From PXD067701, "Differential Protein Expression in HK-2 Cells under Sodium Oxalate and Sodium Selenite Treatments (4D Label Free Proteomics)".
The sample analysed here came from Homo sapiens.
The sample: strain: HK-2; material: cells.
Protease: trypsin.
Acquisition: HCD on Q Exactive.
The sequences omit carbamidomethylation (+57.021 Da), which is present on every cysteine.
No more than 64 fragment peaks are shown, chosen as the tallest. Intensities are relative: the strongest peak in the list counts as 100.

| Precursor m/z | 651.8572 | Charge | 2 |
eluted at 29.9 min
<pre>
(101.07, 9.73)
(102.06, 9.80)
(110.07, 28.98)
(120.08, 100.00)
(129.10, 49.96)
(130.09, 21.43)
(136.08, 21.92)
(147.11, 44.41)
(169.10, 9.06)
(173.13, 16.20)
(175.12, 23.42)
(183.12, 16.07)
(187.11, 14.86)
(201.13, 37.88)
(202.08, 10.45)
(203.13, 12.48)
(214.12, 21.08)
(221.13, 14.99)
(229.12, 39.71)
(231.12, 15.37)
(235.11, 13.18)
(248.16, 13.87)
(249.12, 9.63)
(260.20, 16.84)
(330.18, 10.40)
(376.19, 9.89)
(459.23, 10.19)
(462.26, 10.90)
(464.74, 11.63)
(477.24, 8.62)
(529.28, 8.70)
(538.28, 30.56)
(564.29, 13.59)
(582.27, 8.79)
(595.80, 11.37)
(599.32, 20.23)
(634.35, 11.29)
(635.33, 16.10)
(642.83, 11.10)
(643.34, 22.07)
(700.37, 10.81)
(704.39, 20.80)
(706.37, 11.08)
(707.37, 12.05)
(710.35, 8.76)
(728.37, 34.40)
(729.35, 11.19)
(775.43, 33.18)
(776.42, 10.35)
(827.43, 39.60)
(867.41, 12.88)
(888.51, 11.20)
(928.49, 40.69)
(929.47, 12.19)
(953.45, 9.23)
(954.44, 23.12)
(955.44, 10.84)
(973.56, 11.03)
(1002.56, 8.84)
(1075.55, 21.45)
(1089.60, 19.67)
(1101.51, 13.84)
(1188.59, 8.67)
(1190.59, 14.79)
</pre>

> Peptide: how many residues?
It contains 12 residues.

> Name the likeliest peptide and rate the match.
1) VNSNLASVEELK, probability 99%

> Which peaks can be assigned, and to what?
147.11 -> y1; 260.20 -> y2; 704.39 -> y6; 775.43 -> y7; 888.51 -> y8; 1002.56 -> y9; 1089.60 -> y10; 214.12 -> b2; 599.32 -> b6; 129.10 -> y1-H2O; 130.09 -> y1-NH3; 643.34 -> prec-NH3++; 102.06 -> imm E

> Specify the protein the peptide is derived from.
Pyruvate dehydrogenase E1 component subunit alpha, somatic form, mitochondrial (PDHA1, P08559), residues 325 to 336.

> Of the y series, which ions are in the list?
y1, y2, y6, y7, y8, y9 and y10.

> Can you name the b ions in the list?
b2 and b6.

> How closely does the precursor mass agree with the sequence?
By calculation the m/z is 651.8486, which means an error of +13.2 ppm.